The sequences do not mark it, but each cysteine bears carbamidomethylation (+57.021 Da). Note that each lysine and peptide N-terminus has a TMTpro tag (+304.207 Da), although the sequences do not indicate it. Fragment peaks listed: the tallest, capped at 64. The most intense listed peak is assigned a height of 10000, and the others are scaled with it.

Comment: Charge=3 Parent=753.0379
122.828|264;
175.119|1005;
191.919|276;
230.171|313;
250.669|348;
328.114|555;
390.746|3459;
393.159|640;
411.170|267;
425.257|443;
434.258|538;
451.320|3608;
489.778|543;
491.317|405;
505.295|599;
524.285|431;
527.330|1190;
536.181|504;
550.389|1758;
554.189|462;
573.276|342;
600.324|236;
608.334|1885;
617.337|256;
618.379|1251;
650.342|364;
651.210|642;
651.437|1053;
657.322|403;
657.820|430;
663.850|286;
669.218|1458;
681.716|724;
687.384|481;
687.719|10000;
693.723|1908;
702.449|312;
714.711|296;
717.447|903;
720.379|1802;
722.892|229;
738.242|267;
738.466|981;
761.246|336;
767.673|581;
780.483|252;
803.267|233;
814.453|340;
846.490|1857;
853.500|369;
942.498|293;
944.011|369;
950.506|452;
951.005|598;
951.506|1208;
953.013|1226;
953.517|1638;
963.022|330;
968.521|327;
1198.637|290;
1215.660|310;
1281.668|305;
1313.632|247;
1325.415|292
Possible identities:
#1 EALVEPAS(ph)ES(ph)PRPALAR: 0.99
Modified residues: phosphorylation on S8 and phosphorylation on S10
Molecular formula: C85[13C]7H156N24[15N]2O35P2
Share of listed intensity explained: 27%
Source protein: Na(+)/H(+) exchange regulatory cofactor NHE-RF1 (Nherf1, P70441)
Measured neutral mass: 2256.092 Da
Fragment annotation:
y1+	175.119
y7++	390.746
y8-H3PO4++	425.257
b1+	434.258
y9-H3PO4++	489.778
b2+	505.295
y5+	527.330
y10-H3PO4++	573.276
b3+	618.379
y12-H3PO4++	657.322
y12-H3PO4++ 13C	657.820
b4+	717.447
parent-H3PO4+++	720.379
y7+	780.483
b5+	846.490
y12-H3PO4+	1313.632

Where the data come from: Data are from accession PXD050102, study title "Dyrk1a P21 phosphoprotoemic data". Organism of origin: Mus musculus. The sample: material: whole brain; time: postnatal day 21; extract: phosphopeptide immunoaffinity enrichment. Protease for the digest: trypsin. Instrument = Orbitrap Fusion; fragmentation = HCD.